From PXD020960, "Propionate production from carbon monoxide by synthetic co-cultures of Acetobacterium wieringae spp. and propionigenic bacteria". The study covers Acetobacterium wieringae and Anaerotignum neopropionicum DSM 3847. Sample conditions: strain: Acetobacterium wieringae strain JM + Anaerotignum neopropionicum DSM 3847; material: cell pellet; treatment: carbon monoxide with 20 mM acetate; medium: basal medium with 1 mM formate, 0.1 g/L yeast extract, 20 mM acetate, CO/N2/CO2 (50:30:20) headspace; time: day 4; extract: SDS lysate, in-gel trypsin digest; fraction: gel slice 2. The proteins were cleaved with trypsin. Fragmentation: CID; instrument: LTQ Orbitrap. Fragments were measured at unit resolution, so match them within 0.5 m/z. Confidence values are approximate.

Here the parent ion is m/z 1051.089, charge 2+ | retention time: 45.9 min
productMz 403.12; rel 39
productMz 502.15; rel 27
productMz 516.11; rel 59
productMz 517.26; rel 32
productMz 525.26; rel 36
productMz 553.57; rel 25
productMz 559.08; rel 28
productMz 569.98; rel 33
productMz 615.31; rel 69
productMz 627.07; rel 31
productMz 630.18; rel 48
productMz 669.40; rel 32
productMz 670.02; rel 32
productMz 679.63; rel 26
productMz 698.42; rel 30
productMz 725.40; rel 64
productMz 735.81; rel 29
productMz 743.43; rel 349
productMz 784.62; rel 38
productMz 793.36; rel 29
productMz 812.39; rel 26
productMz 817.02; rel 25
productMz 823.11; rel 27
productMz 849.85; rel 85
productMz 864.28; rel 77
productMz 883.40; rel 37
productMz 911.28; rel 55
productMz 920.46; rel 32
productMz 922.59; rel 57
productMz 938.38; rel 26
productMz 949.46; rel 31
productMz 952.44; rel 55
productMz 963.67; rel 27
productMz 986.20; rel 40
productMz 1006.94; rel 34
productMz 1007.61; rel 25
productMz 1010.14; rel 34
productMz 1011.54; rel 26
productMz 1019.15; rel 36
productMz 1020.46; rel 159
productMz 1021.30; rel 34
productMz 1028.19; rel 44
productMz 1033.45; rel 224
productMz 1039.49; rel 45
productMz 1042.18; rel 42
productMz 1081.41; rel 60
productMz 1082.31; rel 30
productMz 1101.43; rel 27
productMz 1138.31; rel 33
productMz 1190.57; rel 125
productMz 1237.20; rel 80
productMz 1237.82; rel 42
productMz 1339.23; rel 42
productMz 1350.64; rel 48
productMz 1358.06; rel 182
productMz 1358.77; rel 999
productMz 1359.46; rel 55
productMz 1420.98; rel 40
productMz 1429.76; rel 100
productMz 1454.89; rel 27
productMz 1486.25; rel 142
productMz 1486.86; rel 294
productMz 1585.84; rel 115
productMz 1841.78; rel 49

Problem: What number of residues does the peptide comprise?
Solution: Number of residues: 22.

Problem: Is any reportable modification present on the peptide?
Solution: Yes. The peptide carries the following: oxidation on M16.

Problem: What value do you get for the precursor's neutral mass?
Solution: Neutral mass: 2100.163 Da; formula: (m/z − 1.00728) × 2.

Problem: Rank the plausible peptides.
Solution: AFAIIVGAPAGIGVLM(ox)SDAALK (0.99)

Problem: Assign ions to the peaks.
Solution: b4 at 403.12 | b5 at 516.11 | b6 at 615.31 | b8-H2O at 725.40 | b8 at 743.43 | y17(2+) at 793.36 | a9 at 812.39 | y18(2+) at 849.85 | y8 at 864.28 | a10 at 883.40 | b10 at 911.28 | y10 at 1020.46 | y10 iso1 at 1021.30 | precursor-H2O(2+) at 1042.18 | b12 at 1081.41 | b12 iso1 at 1082.31 | y12 at 1190.57 | b14 at 1237.82 | b15 at 1350.64 | y14 at 1358.77 | y15 at 1429.76 | y16 at 1486.86 | y17 at 1585.84 | b20 at 1841.78

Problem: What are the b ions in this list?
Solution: b4, b5, b6, b8, b10, b12, b14, b15 and b20.

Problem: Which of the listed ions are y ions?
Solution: y8, y10, y12, y14, y15, y16, y17 and y18.

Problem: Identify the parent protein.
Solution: Propanediol utilization microcompartment protein PduB (pduB, A0A1F2PF52, Acetobacterium wieringae), residues 176 to 197.

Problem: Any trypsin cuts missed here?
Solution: Zero.